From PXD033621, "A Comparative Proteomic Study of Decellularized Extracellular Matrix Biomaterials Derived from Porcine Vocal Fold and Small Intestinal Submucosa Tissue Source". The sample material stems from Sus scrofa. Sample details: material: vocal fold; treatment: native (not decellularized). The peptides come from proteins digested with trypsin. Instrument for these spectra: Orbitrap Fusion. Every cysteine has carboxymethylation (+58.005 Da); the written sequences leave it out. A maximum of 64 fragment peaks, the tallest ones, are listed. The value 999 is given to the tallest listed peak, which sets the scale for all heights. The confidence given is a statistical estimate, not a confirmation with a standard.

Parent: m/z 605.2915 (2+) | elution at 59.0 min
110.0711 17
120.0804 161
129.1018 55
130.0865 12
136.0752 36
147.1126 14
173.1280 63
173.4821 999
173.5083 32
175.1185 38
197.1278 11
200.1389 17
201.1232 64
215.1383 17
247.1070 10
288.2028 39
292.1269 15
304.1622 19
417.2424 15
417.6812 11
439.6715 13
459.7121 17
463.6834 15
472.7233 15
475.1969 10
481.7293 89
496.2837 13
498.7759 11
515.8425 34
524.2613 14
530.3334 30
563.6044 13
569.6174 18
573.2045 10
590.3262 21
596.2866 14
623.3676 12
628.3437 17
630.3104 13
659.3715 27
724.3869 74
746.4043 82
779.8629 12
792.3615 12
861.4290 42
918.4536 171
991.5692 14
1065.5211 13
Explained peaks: 175.12 is y1 | 304.16 is y2 | 417.24 is y3 | 530.33 is y4 | 659.37 is y5 | 746.40 is y6 | 861.43 is y7 | 918.45 is y8 | 1065.52 is y9 | 292.13 is b3 | 524.26 is y9-18(2+) | 596.29 is prec-18(2+) | 120.08 is Imm-F
Top hit: SGFGDSELLER - secure, 99%
Modifications: none; Calculated monoisotopic mass: 1208.5673 Da; Observed mass: 1208.568 Da; Residues whose order the peaks leave open: S1-G2